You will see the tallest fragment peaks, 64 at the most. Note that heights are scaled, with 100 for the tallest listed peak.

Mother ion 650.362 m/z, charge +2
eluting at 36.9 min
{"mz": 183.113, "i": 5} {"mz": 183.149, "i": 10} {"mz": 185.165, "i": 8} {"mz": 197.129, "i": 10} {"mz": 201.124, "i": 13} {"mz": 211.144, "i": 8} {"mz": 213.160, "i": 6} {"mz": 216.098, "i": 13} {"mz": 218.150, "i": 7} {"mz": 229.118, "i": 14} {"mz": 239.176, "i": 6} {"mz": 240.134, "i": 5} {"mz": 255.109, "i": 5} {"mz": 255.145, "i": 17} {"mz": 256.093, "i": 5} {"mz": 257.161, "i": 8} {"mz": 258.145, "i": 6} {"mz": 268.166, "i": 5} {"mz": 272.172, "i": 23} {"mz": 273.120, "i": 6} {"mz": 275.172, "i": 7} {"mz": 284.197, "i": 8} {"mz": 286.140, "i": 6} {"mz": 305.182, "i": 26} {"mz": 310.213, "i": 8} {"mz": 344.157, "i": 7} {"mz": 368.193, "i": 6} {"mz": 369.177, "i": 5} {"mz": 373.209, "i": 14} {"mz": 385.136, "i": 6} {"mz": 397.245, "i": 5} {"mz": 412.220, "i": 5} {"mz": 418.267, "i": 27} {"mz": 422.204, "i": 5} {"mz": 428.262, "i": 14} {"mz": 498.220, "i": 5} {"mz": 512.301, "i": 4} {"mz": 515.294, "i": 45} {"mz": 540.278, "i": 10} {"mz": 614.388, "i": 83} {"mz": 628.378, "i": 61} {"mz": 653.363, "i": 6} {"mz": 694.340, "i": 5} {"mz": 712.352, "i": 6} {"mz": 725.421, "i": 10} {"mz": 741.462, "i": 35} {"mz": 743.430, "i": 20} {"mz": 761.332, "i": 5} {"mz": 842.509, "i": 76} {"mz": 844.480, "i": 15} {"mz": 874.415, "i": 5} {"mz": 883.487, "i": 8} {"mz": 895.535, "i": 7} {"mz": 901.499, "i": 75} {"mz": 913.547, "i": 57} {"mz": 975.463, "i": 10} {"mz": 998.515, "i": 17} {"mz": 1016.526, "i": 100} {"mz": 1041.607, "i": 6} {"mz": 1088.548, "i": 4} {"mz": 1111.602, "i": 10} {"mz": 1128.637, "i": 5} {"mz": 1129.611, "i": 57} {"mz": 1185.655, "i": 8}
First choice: AVLDGTEPVLSAK
Match probability: 0.99
PTMs: none | Chemical formula: C57H98N14O20 | Theoretical neutral mass: 1298.7082 Da | Matched intensity: 49% | Bonds covered: 9 of 12 | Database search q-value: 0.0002 | Source protein: Glutamate synthase, small subunit (gltD-2, Q8KFC5) | Position in protein: 277-289 | Observed mass: 1298.709 Da | Residues whose order the peaks leave open: A1-V2, P8-V9, A12-K13
Explained peaks:
int. VL-CO 185.165
int. PV 197.129
y2-NH3 201.124
int. VL 213.160
y2 218.150
int. LD 229.118
b3 284.197
int. LDG 286.140
y3 305.182
int. PVL 310.213
int. PVLS 397.245
y4 418.267
y6 614.388
y7-H2O 725.421
y7 743.430
y8 844.480
y9-H2O 883.487
y9 901.499
y10-H2O 998.515
y10 1016.526
y11-H2O 1111.602
y11 1129.611

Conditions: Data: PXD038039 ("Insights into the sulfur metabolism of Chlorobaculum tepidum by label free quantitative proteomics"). Sample from Chlorobaculum tepidum TLS. The sample: material: extracellular sulfur globules; time: 40 hours post incubation. The proteins underwent trypsin digestion. MS/MS fragmentation: HCD.